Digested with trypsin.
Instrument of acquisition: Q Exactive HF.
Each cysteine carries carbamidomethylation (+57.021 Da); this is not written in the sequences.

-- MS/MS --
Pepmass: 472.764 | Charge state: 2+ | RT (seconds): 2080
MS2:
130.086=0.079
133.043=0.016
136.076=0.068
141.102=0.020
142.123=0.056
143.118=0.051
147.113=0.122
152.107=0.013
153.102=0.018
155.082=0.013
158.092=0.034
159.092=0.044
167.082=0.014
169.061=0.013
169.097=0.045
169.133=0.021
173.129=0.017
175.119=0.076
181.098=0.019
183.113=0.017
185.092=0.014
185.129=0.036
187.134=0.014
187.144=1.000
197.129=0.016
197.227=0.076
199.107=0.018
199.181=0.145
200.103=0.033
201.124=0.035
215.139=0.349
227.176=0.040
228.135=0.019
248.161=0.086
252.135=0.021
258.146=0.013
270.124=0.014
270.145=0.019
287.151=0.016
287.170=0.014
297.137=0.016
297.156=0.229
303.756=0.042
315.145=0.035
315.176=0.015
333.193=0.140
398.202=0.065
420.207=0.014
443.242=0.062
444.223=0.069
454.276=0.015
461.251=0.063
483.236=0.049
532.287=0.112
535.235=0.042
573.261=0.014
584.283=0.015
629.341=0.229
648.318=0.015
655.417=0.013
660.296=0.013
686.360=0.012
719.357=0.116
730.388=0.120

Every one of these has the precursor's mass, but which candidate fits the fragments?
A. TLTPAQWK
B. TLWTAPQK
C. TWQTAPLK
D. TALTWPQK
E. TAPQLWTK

A

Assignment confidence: almost certain
Marked peaks: a2 187.144 | b2 215.139 | int(PAQ) 297.156 | y5 629.341 | y2 333.193 | y1 147.113 | y6 730.388 | y4 532.287 | y1-NH3 130.086 | y3-NH3 444.223 | int(TPAQ) 398.202 | y3 461.251 | y3-H2O 443.242 | int(PAQW) 483.236 | int(PA) 169.097 | immonium W 159.092 | int(QW) 315.145 | int(AQ) 200.103 | int(TPA-H2O) 252.135 | int(PA-CO) 141.102 | int(TP-H2O) 181.098 | int(TPA) 270.145 | int(TP) 199.107 | b2-H2O 197.129 | int(QW-CO) 287.151 | y5++ 315.176